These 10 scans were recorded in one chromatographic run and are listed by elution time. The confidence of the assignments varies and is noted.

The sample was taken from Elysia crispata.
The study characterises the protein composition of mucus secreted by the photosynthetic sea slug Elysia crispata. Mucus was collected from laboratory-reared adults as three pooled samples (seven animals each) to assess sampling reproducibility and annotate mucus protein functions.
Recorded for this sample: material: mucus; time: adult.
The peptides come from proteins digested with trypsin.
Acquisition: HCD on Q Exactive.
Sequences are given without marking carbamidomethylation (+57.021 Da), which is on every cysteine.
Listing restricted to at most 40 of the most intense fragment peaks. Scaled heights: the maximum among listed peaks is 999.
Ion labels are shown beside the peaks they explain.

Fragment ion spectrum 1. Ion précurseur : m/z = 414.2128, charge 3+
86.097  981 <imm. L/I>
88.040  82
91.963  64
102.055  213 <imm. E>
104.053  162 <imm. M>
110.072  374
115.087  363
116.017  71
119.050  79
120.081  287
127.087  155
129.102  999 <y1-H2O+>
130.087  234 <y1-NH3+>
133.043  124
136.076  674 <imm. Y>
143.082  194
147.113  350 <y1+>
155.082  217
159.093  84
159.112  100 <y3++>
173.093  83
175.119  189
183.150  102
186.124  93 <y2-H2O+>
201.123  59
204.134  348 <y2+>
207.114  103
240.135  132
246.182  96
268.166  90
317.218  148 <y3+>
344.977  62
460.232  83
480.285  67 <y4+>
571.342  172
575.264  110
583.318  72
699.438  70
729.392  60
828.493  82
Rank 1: MKETAEAYIGK (confidence 90%)
Mods: none
Cleavages seen: 4 of 10

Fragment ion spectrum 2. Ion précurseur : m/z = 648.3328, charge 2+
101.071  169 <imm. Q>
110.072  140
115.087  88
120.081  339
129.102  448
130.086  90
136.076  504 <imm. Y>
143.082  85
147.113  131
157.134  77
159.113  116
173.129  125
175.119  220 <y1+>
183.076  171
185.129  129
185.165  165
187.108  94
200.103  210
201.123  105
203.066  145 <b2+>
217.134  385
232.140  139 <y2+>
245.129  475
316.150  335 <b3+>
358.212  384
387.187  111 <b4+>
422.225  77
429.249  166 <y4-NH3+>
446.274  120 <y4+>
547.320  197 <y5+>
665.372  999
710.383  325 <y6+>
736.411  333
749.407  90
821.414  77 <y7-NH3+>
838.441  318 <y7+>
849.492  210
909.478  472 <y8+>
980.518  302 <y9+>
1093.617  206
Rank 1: SDIAAQYTTIGR (confidence 99%)
Mods: none
Cleavages seen: 9 of 11

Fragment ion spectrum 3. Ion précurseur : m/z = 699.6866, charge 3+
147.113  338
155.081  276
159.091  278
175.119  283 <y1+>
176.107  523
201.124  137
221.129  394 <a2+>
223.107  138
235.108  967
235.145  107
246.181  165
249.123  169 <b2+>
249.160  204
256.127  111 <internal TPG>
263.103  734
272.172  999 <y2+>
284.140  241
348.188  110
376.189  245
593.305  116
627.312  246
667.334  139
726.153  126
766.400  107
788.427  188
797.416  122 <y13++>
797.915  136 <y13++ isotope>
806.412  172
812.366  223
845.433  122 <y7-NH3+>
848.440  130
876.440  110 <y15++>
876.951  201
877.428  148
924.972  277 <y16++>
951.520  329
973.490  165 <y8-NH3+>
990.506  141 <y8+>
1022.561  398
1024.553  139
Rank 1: FTPGTFTNQIQAAYREPR (confidence 90%)
Mods: none
Cleavages seen: 6 of 17

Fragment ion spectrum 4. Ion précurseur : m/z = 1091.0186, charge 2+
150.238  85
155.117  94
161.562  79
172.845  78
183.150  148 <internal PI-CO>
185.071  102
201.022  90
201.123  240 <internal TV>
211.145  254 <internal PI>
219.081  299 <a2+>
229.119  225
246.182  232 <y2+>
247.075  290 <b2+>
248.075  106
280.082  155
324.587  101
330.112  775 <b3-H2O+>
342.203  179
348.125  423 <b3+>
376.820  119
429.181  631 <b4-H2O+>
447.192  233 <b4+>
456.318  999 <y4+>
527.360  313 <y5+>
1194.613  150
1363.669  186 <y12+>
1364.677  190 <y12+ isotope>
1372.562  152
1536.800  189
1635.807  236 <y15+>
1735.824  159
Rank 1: DMTVVSNASCTTNCLAPIVK (confidence 90%)
Mods: only the fixed ones
Cleavages seen: 8 of 19

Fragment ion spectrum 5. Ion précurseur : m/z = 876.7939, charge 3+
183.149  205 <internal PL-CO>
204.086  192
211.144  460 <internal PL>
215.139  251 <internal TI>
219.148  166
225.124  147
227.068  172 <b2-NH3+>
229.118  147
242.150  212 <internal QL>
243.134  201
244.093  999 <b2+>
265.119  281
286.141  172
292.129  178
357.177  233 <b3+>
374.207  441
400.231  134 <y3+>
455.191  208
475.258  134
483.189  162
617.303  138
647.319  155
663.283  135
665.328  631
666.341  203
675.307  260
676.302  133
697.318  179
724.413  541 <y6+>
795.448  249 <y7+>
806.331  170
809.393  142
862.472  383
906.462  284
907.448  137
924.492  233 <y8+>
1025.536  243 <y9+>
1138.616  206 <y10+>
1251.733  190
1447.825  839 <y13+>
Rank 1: DQLQTISEEHPVLLTEAPLNPQR (confidence 90%)
Mods: none
Cleavages seen: 9 of 22

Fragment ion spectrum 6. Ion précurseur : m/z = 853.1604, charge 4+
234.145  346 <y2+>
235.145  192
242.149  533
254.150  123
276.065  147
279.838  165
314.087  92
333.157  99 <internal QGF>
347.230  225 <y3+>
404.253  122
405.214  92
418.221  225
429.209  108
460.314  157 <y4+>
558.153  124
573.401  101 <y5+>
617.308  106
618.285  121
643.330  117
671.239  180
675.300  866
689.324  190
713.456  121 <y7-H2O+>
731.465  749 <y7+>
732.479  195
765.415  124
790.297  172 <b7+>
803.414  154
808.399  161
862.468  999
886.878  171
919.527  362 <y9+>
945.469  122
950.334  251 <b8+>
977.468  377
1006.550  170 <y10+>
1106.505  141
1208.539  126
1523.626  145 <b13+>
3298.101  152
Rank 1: KEAEGCDCLQGFQLTHSLGGGTGSGMGTLLISK (confidence 90%)
Mods: only the fixed ones
Cleavages seen: 10 of 32

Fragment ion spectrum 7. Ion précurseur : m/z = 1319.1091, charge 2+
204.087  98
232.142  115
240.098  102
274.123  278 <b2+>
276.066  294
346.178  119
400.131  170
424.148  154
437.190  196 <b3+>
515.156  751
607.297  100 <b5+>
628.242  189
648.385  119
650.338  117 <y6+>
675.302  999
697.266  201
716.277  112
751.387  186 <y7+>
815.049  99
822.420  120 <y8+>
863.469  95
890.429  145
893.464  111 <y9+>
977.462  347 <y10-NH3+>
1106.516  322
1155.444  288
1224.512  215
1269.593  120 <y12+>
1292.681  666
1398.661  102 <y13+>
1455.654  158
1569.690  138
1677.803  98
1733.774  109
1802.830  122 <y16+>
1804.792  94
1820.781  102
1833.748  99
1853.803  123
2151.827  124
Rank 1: LCYVALDFEQEM(+15.99)QTAATSSSLEK (confidence 90%)
Mods: oxidation on M12
Cleavages seen: 10 of 22

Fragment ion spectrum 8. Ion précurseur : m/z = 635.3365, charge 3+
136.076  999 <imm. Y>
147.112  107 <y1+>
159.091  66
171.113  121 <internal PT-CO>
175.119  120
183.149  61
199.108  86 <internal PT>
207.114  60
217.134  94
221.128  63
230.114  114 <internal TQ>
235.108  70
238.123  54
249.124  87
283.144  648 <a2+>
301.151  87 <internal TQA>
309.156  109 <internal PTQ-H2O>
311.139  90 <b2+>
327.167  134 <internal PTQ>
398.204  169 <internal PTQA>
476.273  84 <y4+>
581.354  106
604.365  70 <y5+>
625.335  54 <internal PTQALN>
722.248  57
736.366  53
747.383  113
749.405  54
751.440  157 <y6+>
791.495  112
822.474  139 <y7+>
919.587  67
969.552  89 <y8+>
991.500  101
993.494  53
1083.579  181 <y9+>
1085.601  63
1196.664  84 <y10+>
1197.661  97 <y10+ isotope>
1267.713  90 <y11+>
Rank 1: YFPTQALNFAFKDTIK (confidence 99%)
Mods: none
Cleavages seen: 10 of 15

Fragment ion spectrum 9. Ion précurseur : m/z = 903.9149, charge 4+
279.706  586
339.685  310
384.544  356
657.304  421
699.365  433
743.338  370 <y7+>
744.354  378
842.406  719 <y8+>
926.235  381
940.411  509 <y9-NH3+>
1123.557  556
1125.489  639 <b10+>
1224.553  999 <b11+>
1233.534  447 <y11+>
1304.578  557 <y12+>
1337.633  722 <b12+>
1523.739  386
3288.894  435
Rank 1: FLEEHPGGEEVLLEQAGGDATEAFEDVGHSTDAR (confidence 60%)

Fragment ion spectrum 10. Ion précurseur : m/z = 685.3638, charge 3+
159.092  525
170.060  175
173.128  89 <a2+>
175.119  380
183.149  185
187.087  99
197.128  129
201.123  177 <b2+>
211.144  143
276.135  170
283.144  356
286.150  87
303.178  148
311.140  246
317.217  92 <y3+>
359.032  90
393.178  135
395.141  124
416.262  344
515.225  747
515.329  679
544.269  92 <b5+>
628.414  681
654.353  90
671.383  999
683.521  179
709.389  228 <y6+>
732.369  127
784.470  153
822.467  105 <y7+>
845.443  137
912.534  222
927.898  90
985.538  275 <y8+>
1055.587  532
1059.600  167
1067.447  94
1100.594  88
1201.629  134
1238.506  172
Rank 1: LSVEDPVTVEYITQYVAK (confidence 90%)
Mods: none
Cleavages seen: 6 of 17